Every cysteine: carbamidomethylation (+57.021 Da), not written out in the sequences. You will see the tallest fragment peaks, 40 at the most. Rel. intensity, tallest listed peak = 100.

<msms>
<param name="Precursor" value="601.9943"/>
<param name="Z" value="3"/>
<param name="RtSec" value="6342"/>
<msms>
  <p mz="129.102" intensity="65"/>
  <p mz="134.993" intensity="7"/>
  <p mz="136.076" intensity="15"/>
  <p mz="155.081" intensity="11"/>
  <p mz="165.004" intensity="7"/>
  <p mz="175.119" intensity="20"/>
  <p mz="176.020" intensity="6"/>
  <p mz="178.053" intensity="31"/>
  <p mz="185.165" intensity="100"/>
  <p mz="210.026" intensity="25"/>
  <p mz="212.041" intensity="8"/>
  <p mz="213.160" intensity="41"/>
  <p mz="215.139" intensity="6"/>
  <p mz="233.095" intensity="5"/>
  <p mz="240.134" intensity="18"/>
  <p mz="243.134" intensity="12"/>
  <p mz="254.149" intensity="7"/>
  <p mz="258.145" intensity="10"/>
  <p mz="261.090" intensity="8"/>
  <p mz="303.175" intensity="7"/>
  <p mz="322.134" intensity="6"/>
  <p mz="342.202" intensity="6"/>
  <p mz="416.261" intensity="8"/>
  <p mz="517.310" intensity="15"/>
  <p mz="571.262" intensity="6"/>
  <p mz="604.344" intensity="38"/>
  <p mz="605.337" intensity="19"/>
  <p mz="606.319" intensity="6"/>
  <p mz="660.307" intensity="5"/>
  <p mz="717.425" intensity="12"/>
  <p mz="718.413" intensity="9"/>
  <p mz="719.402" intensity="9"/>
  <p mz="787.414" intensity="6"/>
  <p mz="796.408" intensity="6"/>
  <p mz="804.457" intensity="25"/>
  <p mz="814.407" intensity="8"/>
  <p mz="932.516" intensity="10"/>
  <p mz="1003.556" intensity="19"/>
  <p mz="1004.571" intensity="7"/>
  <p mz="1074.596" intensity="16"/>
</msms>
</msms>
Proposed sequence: VLEMEKAAQSLSTLQR (0.99)
Modified residues: none
Elemental formula: C76H134N22O26S
Monoisotopic mass: 1802.9560 Da
Precursor error: +2.8 ppm
Backbone bonds with an ion: 12 of 15
From protein: Mitochondrial RNA binding complex 1 subunit (LtaPh_1615700, A0A640KEJ1)
Position in protein: 391-406
Order not shown by the fragments: V1-L2, M4-K6
Fragment ions:
y1	175.119
a2	185.165
b2	213.160
internal-TL	215.139
internal-EM-CO	233.095
internal-EK-H2O	240.134
internal-LE	243.134
internal-EK	258.145
internal-EM	261.090
y2	303.175
b3	342.202
y3	416.261
y4	517.310
y5	604.344
y6	717.425
y14 2+	796.408
y7	804.457
y8	932.516
y9	1003.556
y10	1074.596

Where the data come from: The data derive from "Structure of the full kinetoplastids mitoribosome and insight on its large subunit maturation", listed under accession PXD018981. The study's record names Leishmania tarentolae and Trypanosoma cruzi cruzi. The enzyme used for digestion was trypsin. Setup: Q Exactive, HCD.